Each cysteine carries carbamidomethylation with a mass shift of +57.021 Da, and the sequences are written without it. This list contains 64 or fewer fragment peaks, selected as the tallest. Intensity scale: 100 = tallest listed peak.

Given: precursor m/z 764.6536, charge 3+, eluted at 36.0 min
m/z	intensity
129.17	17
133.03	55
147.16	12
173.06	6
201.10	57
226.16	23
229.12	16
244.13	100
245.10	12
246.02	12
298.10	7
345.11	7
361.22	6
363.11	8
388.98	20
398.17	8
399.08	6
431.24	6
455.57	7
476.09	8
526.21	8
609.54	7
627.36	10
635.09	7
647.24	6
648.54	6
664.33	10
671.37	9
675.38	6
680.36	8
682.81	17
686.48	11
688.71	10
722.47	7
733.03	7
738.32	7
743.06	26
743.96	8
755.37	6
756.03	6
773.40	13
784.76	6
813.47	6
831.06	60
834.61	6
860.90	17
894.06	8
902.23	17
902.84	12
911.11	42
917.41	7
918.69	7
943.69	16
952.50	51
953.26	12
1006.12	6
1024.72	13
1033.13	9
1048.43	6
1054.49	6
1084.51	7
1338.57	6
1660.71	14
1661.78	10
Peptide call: DICPSAMGYHNQGHDSYDPK
Chance of being right: 90%
Modifications: only the fixed ones
Molecular formula: C96H138N28O34S2
Calculated mass: 2290.9372 Da
Precursor error: +0.8 ppm
Bonds covered: 6 of 19
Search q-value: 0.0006
Precursor neutral mass: 2290.939 Da
Identified fragments: 129.17: y1-H2O; 147.16: y1; 201.10: a2; 226.16: y2-H2O; 229.12: b2; 244.13: y2; 361.22: a3; 363.11: y6++; 388.98: b3; 431.24: y7++; 682.81: y18-H2O+++; 688.71: y18+++; 784.76: b14++; 943.69: y17-H2O++ or y17-NH3++; 952.50: y17++; 1024.72: b18++

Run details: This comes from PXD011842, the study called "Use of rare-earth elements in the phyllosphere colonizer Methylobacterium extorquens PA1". The origin of the sample is Methylorubrum extorquens PA1. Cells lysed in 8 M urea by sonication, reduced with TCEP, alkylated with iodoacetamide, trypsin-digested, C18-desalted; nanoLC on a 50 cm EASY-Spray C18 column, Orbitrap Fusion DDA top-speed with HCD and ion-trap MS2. Cleavage enzyme: trypsin. Tandem mass spectra were obtained on Orbitrap Fusion by means of HCD fragmentation. The fragment scans are low resolution (about ±0.5 m/z).